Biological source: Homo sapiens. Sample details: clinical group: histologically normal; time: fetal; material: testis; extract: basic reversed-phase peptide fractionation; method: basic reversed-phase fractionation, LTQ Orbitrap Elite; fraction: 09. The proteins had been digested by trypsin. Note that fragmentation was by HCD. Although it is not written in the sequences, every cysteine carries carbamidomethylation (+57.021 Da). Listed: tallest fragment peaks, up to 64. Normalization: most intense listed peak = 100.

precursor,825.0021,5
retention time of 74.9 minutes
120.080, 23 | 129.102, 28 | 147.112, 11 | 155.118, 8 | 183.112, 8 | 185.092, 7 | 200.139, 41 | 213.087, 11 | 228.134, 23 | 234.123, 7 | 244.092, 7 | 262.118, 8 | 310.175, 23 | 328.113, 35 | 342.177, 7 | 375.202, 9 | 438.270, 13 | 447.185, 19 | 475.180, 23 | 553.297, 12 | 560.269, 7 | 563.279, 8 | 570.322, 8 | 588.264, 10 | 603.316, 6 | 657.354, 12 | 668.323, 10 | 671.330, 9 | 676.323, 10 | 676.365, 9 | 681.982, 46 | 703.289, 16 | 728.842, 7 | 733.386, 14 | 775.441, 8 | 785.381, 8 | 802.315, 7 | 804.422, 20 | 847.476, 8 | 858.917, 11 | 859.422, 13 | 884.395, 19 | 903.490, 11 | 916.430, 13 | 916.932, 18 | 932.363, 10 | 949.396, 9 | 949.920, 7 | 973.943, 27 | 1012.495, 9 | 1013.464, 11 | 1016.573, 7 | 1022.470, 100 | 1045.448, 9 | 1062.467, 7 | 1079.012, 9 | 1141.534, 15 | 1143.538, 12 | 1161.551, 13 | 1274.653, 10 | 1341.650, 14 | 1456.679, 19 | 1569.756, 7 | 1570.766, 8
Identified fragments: {"147.112": "y(1)+ +K", "310.175": "y(2)+ +Y", "438.270": "y(3)+ +K", "553.297": "y(4)+ +D", "668.323": "y(5)+ +D", "884.395": "y(7)+ +TD", "1012.495": "y(8)+ +K", "1141.534": "y(9)+ +E", "1341.650": "y(11)+ +SL", "671.330": "y(11)++", "1456.679": "y(12)+ +D", "728.842": "y(12)++", "1569.756": "y(13)+ +I", "785.381": "y(13)++", "858.917": "y(14)++ +F", "916.430": "y(15)++ +D", "973.943": "y(16)++ +D", "1022.470": "y(17)++ +P", "681.982": "y(17)+++", "1079.012": "y(18)++ +L", "228.134": "b(2)+ +NL", "342.177": "b(3)+ +N", "802.315": "b(7)+", "1062.467": "b(9)+ +FL", "129.102": "y(1)-H2O+", "1013.464": "y(17)-H2O++", "932.363": "b(8)-NH3+", "1045.448": "b(9)-NH3+", "1143.538": "b(10)-H2O+", "200.139": "a(2)+", "185.092": "internal-PD-CO", "213.087": "internal-PD", "244.092": "internal-NE", "328.113": "internal-PDD", "475.180": "internal-PDDF", "588.264": "internal-PDDFI", "703.289": "internal-PDDFID", "120.080": "imm. F", "859.422": "y(14)++ iso1", "916.932": "y(15)++ iso1", "1570.766": "y(13)+ iso1"}
Candidate peptides:
1) NLNEDDTFLVFSKAELGALPDDFIDSLEKTDDDKYK | confident
Mods: none
Mass error: +1.3 ppm
Matched intensity: 76%
Source protein: Neurolysin, mitochondrial (NLN, Q9BYT8)
Organism: Homo sapiens
Stretches of unproven order: N1-L2, E4-T7, F8-L9, V10-A18, S26-L27, T30-D31